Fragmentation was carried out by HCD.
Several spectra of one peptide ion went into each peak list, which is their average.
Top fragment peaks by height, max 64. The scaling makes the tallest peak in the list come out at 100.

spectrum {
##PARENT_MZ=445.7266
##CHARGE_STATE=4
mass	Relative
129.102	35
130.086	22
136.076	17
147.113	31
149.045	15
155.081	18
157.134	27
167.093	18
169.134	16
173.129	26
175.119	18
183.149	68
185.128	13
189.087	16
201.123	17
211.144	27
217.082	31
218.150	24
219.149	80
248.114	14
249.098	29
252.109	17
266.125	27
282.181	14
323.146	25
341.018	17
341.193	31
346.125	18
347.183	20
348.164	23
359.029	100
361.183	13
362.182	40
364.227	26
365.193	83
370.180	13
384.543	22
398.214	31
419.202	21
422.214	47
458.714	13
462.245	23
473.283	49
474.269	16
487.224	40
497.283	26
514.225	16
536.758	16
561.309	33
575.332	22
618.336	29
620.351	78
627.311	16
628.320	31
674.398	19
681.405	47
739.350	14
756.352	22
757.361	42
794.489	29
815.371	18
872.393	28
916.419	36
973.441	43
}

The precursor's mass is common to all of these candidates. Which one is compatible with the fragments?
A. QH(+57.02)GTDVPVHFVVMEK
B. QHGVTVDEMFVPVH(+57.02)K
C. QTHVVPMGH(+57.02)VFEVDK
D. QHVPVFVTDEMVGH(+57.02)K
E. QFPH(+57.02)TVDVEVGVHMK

D, peptide QHVPVFVTDEMVGH(+57.02)K. How many b and y ions does each candidate match? 3 for A, 5 for B, 1 for C, 14 for D and 1 for E.

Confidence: 0.98
Ion assignments: 129.102 (y1-H2O), 130.086 (y1-NH3), 147.113 (y1), 248.114 (b2-H2O), 249.098 (b2-NH3), 266.125 (b2), 341.193 (y2), 346.125 (TDE internal), 347.183 (b3-H2O), 348.164 (b3-NH3), 365.193 (b3), 370.180 (y6-H2O^2), 398.214 (y3), 462.245 (b4), 487.224 (y8^2), 497.283 (y4), 536.758 (y9^2), 561.309 (b5), 628.320 (y5), 739.350 (y6-H2O), 757.361 (y6), 872.393 (y7), 973.441 (y8)